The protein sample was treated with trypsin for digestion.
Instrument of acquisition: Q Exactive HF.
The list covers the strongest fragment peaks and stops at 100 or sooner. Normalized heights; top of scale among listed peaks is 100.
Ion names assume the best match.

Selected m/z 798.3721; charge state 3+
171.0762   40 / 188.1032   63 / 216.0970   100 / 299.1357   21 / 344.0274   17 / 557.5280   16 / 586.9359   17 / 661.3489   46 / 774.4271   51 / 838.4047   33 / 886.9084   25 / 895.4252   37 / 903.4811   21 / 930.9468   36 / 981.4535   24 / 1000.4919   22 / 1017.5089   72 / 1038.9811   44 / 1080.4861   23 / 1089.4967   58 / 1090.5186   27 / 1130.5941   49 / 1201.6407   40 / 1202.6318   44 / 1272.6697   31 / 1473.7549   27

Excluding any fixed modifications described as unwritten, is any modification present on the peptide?
None to report.

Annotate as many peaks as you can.
- a2, 188.10
- b2, 216.10
- b3-18, 299.14
- y6, 661.35
- y7, 774.43
- y16^2+, 838.40
- y17-17^2+, 886.91
- y17^2+, 895.43
- y8, 903.48
- y18^2+, 930.95
- y19^2+, 981.45
- y9-17, 1000.49
- y9, 1017.51
- y20^2+, 1038.98
- y21-18^2+, 1080.49
- y21^2+, 1089.50
- y10, 1130.59
- y11, 1201.64
- y12, 1272.67
- y14, 1473.75

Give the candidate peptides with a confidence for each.
NTTDTANSDSNAALNELGEEAKK (secure)